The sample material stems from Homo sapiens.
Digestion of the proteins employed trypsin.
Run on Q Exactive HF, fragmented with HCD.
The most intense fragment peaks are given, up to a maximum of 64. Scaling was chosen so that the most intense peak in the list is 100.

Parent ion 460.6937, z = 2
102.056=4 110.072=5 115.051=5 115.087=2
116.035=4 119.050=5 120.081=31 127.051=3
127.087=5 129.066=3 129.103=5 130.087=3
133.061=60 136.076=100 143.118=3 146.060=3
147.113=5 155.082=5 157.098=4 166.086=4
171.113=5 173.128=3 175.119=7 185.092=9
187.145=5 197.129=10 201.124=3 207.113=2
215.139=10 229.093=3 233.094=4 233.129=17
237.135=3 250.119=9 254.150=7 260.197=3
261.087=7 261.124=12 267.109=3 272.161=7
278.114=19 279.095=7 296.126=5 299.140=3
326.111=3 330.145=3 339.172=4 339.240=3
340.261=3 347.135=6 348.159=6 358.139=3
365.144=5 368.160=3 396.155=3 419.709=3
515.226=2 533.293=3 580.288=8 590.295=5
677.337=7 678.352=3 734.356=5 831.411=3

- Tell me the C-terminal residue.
  It is asparagine (N).

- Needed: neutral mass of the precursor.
  919.373 Da, from (m/z − 1.00728) × 2.

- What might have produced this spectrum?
  NYSPYYN [high, 90%]

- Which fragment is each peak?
  115.051 = y1-H2O; 116.035 = y1-NH3; 133.061 = y1; 136.076 = imm(Y); 157.098 = int. SP-CO; 185.092 = int. SP; 233.129 = int. PY-CO; 250.119 = a2; 261.087 = b2-NH3; 261.124 = int. PY; 278.114 = b2; 279.095 = y2-NH3; 296.126 = y2; 347.135 = b3-H2O; 365.144 = b3

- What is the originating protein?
  Keratin, type I cytoskeletal 9 (KRT9, P35527), residues 200 to 206.